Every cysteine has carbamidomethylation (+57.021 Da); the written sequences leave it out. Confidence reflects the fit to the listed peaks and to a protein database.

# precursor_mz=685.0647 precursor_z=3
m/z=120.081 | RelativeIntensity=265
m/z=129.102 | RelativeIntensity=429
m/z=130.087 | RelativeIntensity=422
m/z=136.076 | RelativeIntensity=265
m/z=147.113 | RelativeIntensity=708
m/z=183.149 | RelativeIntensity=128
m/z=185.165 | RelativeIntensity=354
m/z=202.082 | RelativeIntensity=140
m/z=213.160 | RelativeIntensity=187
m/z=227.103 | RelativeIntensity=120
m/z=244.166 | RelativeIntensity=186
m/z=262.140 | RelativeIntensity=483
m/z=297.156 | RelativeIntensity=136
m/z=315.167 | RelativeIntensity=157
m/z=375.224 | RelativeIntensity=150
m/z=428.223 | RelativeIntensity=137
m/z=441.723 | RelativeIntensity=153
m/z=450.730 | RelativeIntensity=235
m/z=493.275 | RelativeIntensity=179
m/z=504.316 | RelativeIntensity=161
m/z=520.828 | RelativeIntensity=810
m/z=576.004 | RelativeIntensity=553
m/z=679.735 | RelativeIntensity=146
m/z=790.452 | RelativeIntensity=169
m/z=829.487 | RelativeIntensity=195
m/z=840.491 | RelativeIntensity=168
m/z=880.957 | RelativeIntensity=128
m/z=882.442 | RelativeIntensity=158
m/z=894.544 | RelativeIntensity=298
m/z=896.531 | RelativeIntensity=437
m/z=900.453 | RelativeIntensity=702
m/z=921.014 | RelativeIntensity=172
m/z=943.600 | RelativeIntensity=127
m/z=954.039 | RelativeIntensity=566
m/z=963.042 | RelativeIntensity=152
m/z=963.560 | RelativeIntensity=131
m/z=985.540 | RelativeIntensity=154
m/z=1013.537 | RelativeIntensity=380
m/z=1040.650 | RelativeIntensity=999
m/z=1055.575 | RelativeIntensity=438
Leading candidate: VLDARGSNSLPLLRSVLDK (confidence 90%)
Elemental formula: C89H157N27O28
Monoisotopic mass: 2052.1691 Da
Mass error: +1.5 ppm
Explained intensity: 74%
From protein: Transmembrane protein 33 (TMEM33, P57088)
Residues: 130-148
Fragment ions: 147.113 -> y1, 262.140 -> y2, 375.224 -> y3, 943.600 -> y8, 1040.650 -> y9, 520.828 -> y9^2, 576.004 -> y16^3, 921.014 -> y17^2, 213.160 -> b2, 900.453 -> b9, 450.730 -> b9^2, 1013.537 -> b10, 790.452 -> b15^2, 896.531 -> b17^2, 954.039 -> b18^2, 129.102 -> y1-H2O, 130.087 -> y1-NH3, 882.442 -> b9-H2O, 441.723 -> b9-H2O^2, 185.165 -> a2, 985.540 -> a10, 202.082 -> internal SN, 297.156 -> internal NSL-H2O, 315.167 -> internal NSL

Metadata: The sample was sourced from Homo sapiens. The sample: method: Q Exactive, LC-MS/MS. The peptides come from proteins digested with trypsin. Precursor fragmentation: HCD.